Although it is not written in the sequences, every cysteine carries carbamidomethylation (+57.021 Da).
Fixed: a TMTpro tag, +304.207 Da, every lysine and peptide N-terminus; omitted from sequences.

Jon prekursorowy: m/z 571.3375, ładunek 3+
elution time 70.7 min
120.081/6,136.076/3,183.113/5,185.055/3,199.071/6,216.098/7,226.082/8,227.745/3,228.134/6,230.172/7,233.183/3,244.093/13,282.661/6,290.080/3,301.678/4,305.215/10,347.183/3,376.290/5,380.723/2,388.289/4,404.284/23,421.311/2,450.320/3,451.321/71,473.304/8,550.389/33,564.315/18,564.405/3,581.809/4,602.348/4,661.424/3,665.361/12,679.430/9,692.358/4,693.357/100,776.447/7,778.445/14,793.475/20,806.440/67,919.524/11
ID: VCELINEVK (almost certain)
Chemical formula: C63[13C]14H132N14[15N]4O22S
Precursor mass error: +4.2 ppm
Intensity explained: 84%
Source protein: Zinc finger protein 618 (ZNF618, Q5T7W0)
Location: 829-837
Species: Homo sapiens
Peaks accounted for: 693.357 b3, 451.321 y1, 806.440 b4, 550.389 y2, 404.284 b1, 793.475 y4, 564.315 b2, 778.445 a4, 244.093 NE internal, 665.361 a3, 919.524 b5, 305.215 cleaved tag, 679.430 y3, 226.082 NE-H2O internal, 776.447 y4-NH3, 216.098 NE-CO internal, 228.134 IN internal, 376.290 a1, 290.080 CE internal, 661.424 y3-H2O

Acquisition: Biological source: Homo sapiens. The sample was digested using trypsin. Fragmentation mode: HCD.